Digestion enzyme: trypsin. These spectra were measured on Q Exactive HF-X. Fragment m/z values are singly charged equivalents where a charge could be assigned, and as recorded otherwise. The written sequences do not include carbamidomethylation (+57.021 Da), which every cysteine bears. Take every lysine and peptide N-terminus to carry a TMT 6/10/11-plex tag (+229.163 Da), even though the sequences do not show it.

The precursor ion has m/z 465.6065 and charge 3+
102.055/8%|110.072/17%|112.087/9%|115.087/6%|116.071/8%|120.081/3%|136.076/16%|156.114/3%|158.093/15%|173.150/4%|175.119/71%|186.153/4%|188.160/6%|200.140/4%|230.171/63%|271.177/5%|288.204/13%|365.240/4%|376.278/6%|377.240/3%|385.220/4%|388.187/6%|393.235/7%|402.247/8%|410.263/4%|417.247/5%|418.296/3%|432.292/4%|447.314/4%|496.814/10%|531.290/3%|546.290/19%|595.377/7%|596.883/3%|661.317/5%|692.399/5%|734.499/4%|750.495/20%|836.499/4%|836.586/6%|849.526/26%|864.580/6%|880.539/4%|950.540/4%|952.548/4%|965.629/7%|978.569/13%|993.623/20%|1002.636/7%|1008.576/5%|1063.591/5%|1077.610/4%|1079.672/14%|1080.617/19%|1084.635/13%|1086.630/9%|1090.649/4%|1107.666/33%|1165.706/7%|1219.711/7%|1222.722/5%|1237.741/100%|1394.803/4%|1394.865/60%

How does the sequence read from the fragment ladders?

Since the precursor at m/z 465.6065 has charge 3+, its neutral mass is 1393.798 Da.

Stepping through the y ions from the C-terminus, beginning from water plus a proton (19.018):
y1 175.119: +156.101 = R
y3 417.247: +242.128 = a gap that may be E + L/I (this step gives no order)
y4 546.290: +129.043 = E
y5 661.317: +115.027 = possibly D
What remains between the final y ion and the whole peptide (MH+)? 733.49 = a gap that may be F + K(+229.16), after taking off the terminal +229.16 (this step gives no order)

We read the b series from the N-terminus, starting from a proton (1.007):
b1 377.240: +376.233 = F with the terminal +229.16
b2 734.499: +357.259 = K(+229.16)
b3 849.526: +115.027 = possibly D
b4 978.569: +129.043 = E
Step from the last b ion to MH+ less water: 398.23 = an unresolved gap

Combined: FK(115.027 Da)E(242.128 Da)R. These steps give only the mass of each gap.

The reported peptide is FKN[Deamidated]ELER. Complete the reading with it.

115.027 Da is N[Deamidated], whose residues add up to 115.027.
242.128 Da is LE, whose residues add up to 242.127.
Calculated mass 1393.797 Da; observed 1393.798 Da.

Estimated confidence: probable, 85%
Also possible: FKN[Deamidated]EELR (unlikely, 10%)
Fragment matches for the leading candidate:
102.06	imm. E
112.09	imm. R-NH3
120.08	imm. F
158.09	y1-NH3
175.12	y1
230.17	cleaved tag
377.24	b1
417.25	y3
546.29	y4
661.32	y5
734.50	b2
849.53	b3
978.57	b4
1394.80	parent